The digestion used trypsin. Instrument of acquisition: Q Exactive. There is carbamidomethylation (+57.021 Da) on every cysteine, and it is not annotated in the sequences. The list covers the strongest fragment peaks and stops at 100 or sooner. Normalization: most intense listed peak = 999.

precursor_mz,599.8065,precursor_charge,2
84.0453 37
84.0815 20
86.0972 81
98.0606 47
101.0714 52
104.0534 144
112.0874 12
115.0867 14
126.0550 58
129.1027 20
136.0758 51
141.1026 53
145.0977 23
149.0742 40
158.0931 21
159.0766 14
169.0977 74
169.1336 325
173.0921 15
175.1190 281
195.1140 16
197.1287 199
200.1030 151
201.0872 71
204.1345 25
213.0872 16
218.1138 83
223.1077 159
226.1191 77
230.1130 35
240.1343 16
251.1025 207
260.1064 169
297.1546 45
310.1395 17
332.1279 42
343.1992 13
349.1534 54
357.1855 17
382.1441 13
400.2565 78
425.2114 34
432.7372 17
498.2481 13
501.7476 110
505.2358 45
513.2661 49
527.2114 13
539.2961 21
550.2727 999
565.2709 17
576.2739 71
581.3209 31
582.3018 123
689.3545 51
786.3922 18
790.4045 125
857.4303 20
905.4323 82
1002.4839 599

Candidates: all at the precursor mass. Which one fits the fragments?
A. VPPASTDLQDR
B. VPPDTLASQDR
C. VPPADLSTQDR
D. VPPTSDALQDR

(B)
Matched b and y fragment ions: 6 for A, 10 for B, 6 for C and 6 for D.

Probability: 99%
Matched peaks: [(84.0453, "imm(Q-NH3)"), (86.0972, "imm(L/I)"), (101.0714, "imm(Q)"), (112.0874, "imm(R-NH3)"), (158.0931, "y1-NH3"), (159.0766, "internal-AS"), (169.1336, "a2"), (175.1190, "y1"), (195.1140, "internal-PP"), (197.1287, "b2"), (213.0872, "internal-PD"), (310.1395, "internal-PPD"), (501.7476, "y9 2+"), (505.2358, "y4"), (550.2727, "y10 2+"), (576.2739, "y5"), (689.3545, "y6"), (790.4045, "y7"), (905.4323, "y8"), (1002.4839, "y9")]